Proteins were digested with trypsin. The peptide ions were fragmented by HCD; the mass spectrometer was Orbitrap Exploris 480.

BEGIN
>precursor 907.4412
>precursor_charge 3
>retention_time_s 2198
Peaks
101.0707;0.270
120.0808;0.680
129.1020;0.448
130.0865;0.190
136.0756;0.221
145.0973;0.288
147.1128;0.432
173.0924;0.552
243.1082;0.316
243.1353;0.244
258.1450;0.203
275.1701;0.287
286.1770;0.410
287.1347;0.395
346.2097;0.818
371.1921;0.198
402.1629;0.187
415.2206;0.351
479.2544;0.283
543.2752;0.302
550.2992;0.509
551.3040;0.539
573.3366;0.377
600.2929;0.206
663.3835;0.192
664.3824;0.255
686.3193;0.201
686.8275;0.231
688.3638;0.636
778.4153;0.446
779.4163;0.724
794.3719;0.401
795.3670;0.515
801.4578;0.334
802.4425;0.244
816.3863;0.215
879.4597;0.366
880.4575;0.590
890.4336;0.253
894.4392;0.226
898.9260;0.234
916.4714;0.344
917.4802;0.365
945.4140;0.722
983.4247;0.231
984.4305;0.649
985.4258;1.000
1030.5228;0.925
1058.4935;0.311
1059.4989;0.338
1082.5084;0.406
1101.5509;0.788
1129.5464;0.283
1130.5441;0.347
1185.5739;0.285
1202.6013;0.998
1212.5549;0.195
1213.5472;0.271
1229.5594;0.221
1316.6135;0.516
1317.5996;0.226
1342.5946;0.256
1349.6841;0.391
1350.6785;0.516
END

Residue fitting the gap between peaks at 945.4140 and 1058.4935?
For a gap of 113.0795, the match is leucine or isoleucine (L/I), with residue mass 113.0841.

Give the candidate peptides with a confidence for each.
* TALEQGSEELANQFTANDIDNIAQK, 0.99

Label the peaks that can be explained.
1202.6013 is y11+, 1030.5228 is y9+, 346.2097 is y3+, 1101.5509 is y10+, 945.4140 is b9+, 120.0808 is Imm-F, 688.3638 is y6+, 173.0924 is b2+, 1350.6785 is y12+ isotope, 129.1020 is y1-H2O+, 147.1128 is y1+, 286.1770 is b3+, 1349.6841 is y12+, 573.3366 is y5+, 879.4597 is y16-H2O++, 917.4802 is y8+ isotope, 415.2206 is b4+, 1130.5441 is b11+ isotope, 916.4714 is y8+, 1059.4989 is b10+ isotope, 801.4578 is y7+, 243.1082 is internal NQ, 1058.4935 is b10+, 543.2752 is b5+, 145.0973 is a2+, 275.1701 is y2+, 1185.5739 is y11-NH3+, 1129.5464 is b11+, 101.0707 is Imm-Q, 243.1353 is internal LE, 816.3863 is b8+, 600.2929 is b6+, 258.1450 is y2-NH3+, 371.1921 is internal LEQ, 130.0865 is y1-NH3+, 402.1629 is internal EQGS
Probably co-isolated: TNALVSFGMGGTNYLNR (2+, m/z 907.95): 287.1347 is b3+, 894.4392 is y8+, 1082.5084 is y10+, 1316.6135 is y12+